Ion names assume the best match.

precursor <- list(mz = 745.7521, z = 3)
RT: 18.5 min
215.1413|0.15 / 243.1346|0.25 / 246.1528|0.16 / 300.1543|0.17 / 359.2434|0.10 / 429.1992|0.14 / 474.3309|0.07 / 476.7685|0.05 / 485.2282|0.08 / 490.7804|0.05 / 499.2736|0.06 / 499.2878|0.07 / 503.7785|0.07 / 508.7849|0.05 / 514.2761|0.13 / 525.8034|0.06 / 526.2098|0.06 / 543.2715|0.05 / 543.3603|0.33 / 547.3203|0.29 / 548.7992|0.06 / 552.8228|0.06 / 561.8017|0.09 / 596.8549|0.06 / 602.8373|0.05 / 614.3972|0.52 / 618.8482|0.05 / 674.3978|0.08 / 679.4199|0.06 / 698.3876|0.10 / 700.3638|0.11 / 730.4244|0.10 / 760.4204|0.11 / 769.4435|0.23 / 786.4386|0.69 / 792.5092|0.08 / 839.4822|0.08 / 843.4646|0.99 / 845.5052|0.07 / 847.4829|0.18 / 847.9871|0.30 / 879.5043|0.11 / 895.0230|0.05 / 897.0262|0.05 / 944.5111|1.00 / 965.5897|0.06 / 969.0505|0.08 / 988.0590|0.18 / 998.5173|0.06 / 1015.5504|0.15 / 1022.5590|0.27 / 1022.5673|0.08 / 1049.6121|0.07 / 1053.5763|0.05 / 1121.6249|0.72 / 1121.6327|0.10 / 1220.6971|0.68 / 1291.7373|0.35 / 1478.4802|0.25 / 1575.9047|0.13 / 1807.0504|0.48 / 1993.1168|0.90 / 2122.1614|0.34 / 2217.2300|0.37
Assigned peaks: 246.1528: y(2) +AR, 359.2434: y(3) +I, 543.3603: y(5) +AL, 614.3972: y(6) +A, 786.4386: y(8) +GD, 843.4646: y(9) +G, 944.5111: y(10) +T, 1015.5504: y(11) +A, 769.4435: y(16)++, 847.4829: y(18)++ +GV, 1807.0504: y(19) +L, 1993.1168: y(21) +GE, 2122.1614: y(22) +E, 243.1346: b(2) +LE, 300.1543: b(3) +G, 429.1992: b(4) +E, 1022.5590: b(10), 1121.6327: b(11) +V, 1220.6971: b(12) +V, 1291.7373: b(13) +A, 998.5173: y(11)-NH3, 499.2736: y(11)-H2O++, 895.0230: y(19)-H2O++, 988.0590: y(21)-H2O++, 215.1413: a(2), 847.9871: y(18)++ isotope
Match: LEGELGVRPAVVATGGDAALIAR
Probability correct: 99%
Formula: C97H167N29O31 | Backbone bonds with an ion: 16 of 22 | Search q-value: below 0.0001 | Observed mass: 2234.234 Da | Order taken from the database: G6-V7, R8-A10, G16-D17, A19-L20, A22-R23

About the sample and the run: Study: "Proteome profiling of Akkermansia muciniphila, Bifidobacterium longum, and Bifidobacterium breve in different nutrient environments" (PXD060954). The sample is from Akkermansia muciniphila ATCC BAA-835. Experimental condition: strain: ATCC BAA-835; treatment: monoculture; medium: BHI base medium; material: cell pellet; time: 24 h. Proteolysis was carried out with trypsin. Analysis was carried out on timsTOF Pro.